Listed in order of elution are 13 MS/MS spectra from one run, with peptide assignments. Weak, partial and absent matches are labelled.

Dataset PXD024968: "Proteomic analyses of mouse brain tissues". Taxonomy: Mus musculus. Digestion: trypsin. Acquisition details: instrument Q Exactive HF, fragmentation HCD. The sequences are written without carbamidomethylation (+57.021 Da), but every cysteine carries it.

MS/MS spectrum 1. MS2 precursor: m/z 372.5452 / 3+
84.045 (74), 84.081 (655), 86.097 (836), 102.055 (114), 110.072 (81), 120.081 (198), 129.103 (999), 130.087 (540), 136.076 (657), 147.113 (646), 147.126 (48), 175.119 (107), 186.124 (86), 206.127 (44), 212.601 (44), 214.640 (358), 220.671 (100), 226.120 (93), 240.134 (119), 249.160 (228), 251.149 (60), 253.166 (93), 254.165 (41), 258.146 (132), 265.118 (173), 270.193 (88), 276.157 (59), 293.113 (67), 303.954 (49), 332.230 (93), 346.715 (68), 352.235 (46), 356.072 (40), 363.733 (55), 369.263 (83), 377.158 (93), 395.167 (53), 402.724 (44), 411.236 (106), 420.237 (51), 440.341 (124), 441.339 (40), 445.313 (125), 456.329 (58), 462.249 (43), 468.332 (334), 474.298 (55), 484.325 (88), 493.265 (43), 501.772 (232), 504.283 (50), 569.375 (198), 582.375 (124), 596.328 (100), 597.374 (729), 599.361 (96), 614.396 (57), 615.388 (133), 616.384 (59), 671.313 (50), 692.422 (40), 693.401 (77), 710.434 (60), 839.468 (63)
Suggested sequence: GAVRLNVEEK selected as M+1
Estimated probability: 0.45
Annotation:
84.045  immonium E-H2O
84.081  immonium K-NH3
86.097  immonium L/I
102.055  immonium E
129.103  y(1)-H2O
130.087  y(1)-NH3
147.113  y(1)
249.160  b(5)^2
258.146  y(2)-H2O
276.157  y(2)
346.715  b(7)-H2O^2
369.263  VRL internal
411.236  b(8)-H2O^2
420.237  b(8)^2
692.422  b(7)-H2O
693.401  b(7)-NH3
710.434  b(7)
839.468  b(8)

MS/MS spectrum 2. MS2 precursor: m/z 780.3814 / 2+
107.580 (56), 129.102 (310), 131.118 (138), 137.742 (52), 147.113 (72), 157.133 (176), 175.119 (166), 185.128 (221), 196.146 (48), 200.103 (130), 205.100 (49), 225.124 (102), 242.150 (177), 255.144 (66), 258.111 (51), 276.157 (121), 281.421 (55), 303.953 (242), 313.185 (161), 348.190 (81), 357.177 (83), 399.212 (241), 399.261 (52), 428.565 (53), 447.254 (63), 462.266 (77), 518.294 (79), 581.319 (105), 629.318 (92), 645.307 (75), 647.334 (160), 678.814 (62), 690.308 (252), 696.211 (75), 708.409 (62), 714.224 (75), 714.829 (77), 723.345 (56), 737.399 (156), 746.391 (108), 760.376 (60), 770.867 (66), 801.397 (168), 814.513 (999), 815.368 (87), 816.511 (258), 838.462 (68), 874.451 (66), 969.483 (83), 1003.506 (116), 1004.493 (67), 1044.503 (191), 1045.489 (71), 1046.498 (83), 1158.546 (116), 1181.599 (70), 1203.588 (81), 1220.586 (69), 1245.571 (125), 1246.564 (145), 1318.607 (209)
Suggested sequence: LQDAEEQVEAVNSK
Estimated probability: 0.75
Annotation:
129.102  y(1)-H2O
147.113  y(1)
225.124  b(2)-NH3
242.150  b(2)
348.190  y(3)
357.177  b(3)
447.254  y(4)
518.294  y(5)
629.318  y(6)-H2O
647.334  y(6)
714.829  y(13)-H2O^2
746.391  y(7)
874.451  y(8)
1003.506  y(9)
1203.588  y(11)
1318.607  y(12)

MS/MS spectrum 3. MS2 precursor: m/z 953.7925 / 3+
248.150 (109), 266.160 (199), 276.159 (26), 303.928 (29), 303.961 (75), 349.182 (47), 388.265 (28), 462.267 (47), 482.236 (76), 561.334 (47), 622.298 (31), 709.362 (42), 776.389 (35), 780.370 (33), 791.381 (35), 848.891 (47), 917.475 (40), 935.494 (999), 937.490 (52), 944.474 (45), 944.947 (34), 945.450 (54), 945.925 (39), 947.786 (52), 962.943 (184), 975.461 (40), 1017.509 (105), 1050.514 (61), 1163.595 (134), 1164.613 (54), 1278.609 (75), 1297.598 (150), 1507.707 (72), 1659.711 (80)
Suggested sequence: HKTDLNHENLKGGDDLDPNYVLSSR plus a sodium ion in place of a proton (+21.982 Da), site not determined
Estimated probability: 0.40
Annotation:
248.150  b(2)-H2O
266.160  b(2)
349.182  y(3)
462.267  y(4)
482.236  b(4)
561.334  y(5)
709.362  b(6)
791.381  b(14)^2
848.891  b(15)^2
917.475  y(8)-H2O
935.494  y(8)
947.786  precursor-H2O^3
962.943  b(17)^2
1050.514  y(9)
1163.595  y(10)
1297.598  y(23)^2
1507.707  y(14)

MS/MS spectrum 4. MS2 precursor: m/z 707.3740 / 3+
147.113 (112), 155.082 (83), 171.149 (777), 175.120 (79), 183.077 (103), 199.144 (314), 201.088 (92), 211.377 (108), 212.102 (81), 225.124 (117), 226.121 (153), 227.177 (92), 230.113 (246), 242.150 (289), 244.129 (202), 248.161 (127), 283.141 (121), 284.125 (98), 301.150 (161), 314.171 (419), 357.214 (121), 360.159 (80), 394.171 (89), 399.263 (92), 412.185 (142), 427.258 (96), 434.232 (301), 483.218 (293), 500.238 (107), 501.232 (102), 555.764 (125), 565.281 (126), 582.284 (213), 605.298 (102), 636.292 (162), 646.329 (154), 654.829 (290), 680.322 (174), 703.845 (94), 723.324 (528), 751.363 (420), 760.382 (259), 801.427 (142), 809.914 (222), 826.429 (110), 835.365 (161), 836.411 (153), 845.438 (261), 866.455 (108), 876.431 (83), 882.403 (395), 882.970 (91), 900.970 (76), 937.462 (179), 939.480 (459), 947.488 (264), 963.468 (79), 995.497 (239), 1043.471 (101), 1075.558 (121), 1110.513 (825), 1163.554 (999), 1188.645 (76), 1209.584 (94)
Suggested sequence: LQFEVQKVDRPVDTSETK selected as M+1
Estimated probability: 0.90
Annotation:
147.113  y(1)
225.124  b(2)-NH3
242.150  b(2)
248.161  y(2)
283.141  y(5)^2
501.232  b(4)-NH3
565.281  y(5)
680.322  y(6)
801.427  y(14)^2
876.431  y(8)
939.480  y(16)^2

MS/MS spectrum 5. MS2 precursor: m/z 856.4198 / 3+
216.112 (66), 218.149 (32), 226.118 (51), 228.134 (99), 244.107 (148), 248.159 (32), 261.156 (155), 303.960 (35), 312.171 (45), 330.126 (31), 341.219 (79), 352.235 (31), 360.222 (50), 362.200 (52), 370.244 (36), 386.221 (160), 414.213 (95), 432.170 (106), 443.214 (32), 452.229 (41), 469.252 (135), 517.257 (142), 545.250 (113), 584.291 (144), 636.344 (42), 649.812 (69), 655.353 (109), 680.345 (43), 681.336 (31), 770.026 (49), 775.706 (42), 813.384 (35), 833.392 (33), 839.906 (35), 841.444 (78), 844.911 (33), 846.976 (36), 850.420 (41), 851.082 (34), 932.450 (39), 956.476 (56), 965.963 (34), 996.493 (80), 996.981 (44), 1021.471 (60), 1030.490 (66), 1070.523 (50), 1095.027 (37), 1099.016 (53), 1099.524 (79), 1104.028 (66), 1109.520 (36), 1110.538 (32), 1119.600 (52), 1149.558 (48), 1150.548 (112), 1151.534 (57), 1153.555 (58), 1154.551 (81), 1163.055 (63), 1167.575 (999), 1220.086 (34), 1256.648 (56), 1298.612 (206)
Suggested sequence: KIQHELEEAEERADIAESQVNK selected as M+1
Estimated probability: 0.90
Annotation:
261.156  y(2)
330.126  EEA internal
352.235  b(3)-H2O
360.222  y(3)
370.244  b(3)
443.214  LEEA internal
636.344  b(5)
680.345  y(12)^2
775.706  y(20)^3
839.906  b(14)^2
844.911  y(15)^2
850.420  precursor-NH3^3
965.963  y(17)^2
996.493  b(17)^2
1021.471  y(18)-H2O^2
1030.490  y(18)^2
1095.027  b(19)-H2O^2
1099.016  y(19)^2
1099.524  y(19)^2+i
1104.028  b(19)^2
1153.555  b(20)^2
1154.551  y(20)-NH3^2
1163.055  y(20)^2

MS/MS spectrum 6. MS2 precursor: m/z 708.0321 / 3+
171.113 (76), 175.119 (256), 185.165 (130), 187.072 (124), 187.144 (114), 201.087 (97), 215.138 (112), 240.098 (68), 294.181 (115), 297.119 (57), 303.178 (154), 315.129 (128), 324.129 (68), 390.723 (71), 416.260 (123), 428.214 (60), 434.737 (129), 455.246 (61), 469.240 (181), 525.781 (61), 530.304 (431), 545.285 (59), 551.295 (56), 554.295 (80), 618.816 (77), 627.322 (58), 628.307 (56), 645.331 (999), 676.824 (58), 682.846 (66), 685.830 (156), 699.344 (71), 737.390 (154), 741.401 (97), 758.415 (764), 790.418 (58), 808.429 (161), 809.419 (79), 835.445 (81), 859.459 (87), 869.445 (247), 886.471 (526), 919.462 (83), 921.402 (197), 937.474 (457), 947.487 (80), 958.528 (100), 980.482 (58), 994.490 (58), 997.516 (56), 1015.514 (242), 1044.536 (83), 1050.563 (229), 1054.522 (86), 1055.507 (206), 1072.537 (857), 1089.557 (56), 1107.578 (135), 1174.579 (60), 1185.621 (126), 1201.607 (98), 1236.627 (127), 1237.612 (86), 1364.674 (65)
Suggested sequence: unassigned

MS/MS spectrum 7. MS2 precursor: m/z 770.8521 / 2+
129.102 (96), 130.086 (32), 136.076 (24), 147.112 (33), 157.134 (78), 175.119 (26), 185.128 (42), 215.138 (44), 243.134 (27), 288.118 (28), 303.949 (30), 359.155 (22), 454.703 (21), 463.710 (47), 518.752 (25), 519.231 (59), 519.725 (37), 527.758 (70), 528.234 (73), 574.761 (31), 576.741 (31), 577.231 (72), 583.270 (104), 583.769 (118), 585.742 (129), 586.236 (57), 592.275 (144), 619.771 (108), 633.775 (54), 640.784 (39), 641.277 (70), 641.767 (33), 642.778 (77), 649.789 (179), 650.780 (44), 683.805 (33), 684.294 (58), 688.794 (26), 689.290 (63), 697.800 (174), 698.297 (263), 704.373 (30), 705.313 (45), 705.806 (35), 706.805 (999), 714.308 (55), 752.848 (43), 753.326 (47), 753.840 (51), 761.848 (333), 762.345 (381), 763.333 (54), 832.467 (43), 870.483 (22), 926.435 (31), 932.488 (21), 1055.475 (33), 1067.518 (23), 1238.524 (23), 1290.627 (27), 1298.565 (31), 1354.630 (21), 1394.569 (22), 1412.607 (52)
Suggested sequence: none found

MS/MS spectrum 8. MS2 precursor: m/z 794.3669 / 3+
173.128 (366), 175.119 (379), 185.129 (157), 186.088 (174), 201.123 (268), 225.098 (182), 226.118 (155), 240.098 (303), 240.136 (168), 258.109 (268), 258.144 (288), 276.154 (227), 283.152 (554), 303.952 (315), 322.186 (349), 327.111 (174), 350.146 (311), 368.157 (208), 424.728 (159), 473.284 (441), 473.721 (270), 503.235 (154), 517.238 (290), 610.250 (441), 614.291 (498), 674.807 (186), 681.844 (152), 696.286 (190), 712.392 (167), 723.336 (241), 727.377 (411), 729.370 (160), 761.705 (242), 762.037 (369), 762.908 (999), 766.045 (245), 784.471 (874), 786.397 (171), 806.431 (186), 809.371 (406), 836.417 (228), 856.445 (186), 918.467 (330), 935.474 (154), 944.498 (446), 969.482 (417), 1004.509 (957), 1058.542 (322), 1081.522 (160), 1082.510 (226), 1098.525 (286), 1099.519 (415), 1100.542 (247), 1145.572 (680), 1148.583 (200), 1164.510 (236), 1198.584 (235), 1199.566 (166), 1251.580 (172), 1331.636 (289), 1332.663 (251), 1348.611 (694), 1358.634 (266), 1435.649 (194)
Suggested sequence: RGS(ph)PAFLHSPSCPAIISCSEK
Estimated probability: 0.95
Annotation:
258.144  y(2)-H2O
276.154  y(2)
283.152  b(3)-H3PO4
424.728  b(8)-H3PO4^2
473.721  b(8)^2
517.238  b(9)^2
610.250  y(5)
674.807  y(12)^2
696.286  b(6)
723.336  y(6)
761.705  precursor-H3PO4^3
762.037  precursor-H3PO4^3+i
809.371  b(7)
836.417  y(7)
935.474  b(9)-H3PO4
1004.509  y(9)
1251.580  y(11)
1348.611  y(12)
1435.649  y(13)

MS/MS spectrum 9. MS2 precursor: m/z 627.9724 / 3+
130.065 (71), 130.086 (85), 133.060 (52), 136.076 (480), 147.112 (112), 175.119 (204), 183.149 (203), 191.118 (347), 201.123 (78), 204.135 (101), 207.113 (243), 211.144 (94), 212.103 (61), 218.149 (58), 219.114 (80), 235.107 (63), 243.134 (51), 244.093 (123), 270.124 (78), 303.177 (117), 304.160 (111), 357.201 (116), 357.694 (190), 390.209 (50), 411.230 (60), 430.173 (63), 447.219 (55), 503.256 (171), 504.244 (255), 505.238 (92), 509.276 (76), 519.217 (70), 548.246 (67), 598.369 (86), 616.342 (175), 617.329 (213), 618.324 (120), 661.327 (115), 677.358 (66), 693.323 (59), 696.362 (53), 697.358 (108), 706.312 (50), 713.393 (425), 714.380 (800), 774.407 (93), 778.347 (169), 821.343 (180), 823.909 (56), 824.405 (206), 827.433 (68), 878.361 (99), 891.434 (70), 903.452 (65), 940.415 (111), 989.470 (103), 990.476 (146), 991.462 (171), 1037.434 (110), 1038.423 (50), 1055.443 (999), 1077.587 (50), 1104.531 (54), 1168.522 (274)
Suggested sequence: AYTGREFDDLPLAEQ(deam)R
Estimated probability: 0.70
Also possible: AYTGREFDDLPLAEQR selected as M+1 (0.20)
Deamidation and a 13C precursor both add about 1 Da.
Annotation (first sequence):
136.076  immonium Y
175.119  y(1)
183.149  LP-CO internal
207.113  a(2)
211.144  LP internal
235.107  b(2)
304.160  y(2)
357.694  y(6)^2
504.244  y(4)
519.217  b(9)-H2O^2
548.246  REFD internal
617.329  y(5)
696.362  y(6)-H2O
697.358  y(6)-NH3
714.380  y(6)
824.405  y(14)^2
940.415  b(8)
1037.434  b(9)-H2O
1038.423  b(9)-NH3
1055.443  b(9)
1168.522  b(10)

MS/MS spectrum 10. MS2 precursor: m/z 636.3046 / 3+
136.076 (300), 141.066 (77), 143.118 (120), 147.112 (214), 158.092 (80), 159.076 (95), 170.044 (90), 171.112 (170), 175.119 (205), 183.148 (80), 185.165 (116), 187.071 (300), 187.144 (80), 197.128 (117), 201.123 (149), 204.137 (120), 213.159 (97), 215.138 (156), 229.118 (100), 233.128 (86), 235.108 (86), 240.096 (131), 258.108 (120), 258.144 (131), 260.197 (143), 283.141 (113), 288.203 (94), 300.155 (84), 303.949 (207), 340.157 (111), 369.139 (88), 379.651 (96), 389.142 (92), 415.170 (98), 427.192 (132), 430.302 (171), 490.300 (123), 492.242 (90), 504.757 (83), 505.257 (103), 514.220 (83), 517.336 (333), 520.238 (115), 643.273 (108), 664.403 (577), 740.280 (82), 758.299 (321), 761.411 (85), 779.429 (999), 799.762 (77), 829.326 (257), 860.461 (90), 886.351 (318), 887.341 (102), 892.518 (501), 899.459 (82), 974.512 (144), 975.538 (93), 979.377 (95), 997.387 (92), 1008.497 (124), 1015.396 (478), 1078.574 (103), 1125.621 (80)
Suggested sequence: SGD(-h2o)GKSEDAGELDFSGLLK
Estimated probability: 0.40
Also possible: S(-h2o)GDGKSEDAGELDFSGLLK (0.20); SGDGKSED(-h2o)AGELDFSGLLK (0.10); SGDGKS(-h2o)EDAGELDFSGLLK (0.10)
Positional isomers that this scan does not fully resolve.
Annotation (first sequence):
143.118  GL-CO internal
147.112  y(1)
159.076  DA-CO internal
171.112  GL internal
187.071  DA internal
187.144  y(3)^2
201.123  LD-CO internal
229.118  LD internal
235.108  FS internal
240.096  AGE-H2O internal
258.108  AGE internal
258.144  SGL internal
260.197  y(2)
283.141  D(-h2o)GK internal
300.155  GEL internal
379.651  b(8)^2
415.170  b(9)^2
427.192  b(5)
430.302  y(4)
514.220  b(6)
517.336  y(5)
643.273  b(7)
664.403  y(6)
740.280  b(8)-H2O
758.299  b(8)
761.411  y(7)-H2O
779.429  y(7)
829.326  b(9)
886.351  b(10)
892.518  y(8)
997.387  b(11)-H2O
1015.396  b(11)
1078.574  y(10)

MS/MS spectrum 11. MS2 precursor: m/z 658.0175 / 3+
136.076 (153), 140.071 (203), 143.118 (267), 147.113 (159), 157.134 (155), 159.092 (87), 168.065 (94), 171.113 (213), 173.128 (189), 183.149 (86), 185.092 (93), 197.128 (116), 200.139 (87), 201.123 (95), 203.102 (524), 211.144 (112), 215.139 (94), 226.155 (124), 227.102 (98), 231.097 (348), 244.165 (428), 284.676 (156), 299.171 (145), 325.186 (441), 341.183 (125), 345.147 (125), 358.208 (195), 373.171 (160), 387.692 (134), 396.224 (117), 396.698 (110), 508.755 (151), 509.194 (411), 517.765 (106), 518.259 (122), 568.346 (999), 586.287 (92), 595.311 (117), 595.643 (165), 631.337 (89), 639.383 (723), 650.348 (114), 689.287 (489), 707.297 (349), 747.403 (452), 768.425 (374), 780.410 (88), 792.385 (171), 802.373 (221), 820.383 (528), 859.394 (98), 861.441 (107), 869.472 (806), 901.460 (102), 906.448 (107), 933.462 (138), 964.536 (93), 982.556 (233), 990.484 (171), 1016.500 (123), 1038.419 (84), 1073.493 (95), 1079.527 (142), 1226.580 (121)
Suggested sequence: VAPEEH(ox)PTLLTEAPLNPK
Estimated probability: 0.30
Also possible: VAP(ox)EEHPTLLTEAPLNPK (0.25); VAPEEHP(ox)TLLTEAPLNPK (0.15)
Positional isomers that this scan does not fully resolve.
Annotation (first sequence):
143.118  a(2)
147.113  y(1)
171.113  b(2)
226.155  y(2)-H2O
244.165  y(2)
284.676  y(5)^2
325.186  PLN internal
341.183  y(3)-NH3
358.208  y(3)
396.224  APLN internal
568.346  y(5)
639.383  y(6)
707.297  PEEH(ox)PT internal
768.425  y(7)
859.394  b(8)-H2O
869.472  y(8)
964.536  y(9)-H2O
982.556  y(9)
990.484  b(9)

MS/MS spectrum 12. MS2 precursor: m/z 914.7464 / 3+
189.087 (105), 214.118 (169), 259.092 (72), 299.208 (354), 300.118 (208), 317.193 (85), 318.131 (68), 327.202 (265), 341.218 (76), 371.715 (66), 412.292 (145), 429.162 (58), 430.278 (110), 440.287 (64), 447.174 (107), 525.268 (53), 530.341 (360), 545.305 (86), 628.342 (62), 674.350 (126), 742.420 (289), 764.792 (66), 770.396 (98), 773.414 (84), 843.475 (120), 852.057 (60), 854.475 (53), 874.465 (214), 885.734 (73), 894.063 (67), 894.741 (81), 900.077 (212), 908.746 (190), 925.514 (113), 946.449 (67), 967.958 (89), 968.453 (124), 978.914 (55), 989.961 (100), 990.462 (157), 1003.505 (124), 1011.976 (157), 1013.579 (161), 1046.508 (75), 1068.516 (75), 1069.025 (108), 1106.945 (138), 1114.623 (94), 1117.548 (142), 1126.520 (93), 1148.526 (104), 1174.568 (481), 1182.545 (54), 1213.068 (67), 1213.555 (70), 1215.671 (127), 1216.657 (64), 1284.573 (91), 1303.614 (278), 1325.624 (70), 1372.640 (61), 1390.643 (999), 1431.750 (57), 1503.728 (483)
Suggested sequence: STEECLSYFGVSETTGLTPDQVKR plus a calcium ion in place of two protons (+37.947 Da), site not determined
Estimated probability: 0.90
Annotation:
189.087  b(2)
300.118  b(3)-H2O
318.131  b(3)
371.715  y(6)^2
429.162  b(4)-H2O
447.174  b(4)
530.341  y(4)
628.342  y(5)-NH3
742.420  y(6)
843.475  y(7)
852.057  y(22)^3
885.734  y(23)^3
908.746  precursor-H2O^3
968.453  y(17)^2
1011.976  y(18)^2
1013.579  y(9)
1068.516  y(19)^2
1069.025  y(19)^2+i
1114.623  y(10)
1148.526  y(20)^2
1213.068  y(21)^2
1215.671  y(11)
1284.573  b(23)^2

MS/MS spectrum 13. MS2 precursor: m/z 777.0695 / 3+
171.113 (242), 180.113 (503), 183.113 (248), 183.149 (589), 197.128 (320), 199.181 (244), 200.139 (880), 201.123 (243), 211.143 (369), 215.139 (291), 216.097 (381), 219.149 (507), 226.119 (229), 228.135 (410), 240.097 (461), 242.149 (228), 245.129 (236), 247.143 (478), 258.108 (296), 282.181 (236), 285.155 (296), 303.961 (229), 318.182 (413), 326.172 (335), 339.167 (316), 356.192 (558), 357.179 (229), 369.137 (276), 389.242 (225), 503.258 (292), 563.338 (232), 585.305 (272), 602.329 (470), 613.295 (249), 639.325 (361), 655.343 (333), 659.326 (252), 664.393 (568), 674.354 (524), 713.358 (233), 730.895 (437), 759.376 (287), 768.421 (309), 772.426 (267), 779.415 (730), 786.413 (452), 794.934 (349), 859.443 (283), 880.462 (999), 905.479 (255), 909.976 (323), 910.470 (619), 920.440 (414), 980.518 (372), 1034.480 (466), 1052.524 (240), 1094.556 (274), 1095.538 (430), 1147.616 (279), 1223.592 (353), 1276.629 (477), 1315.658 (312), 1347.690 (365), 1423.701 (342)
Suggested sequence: no reliable match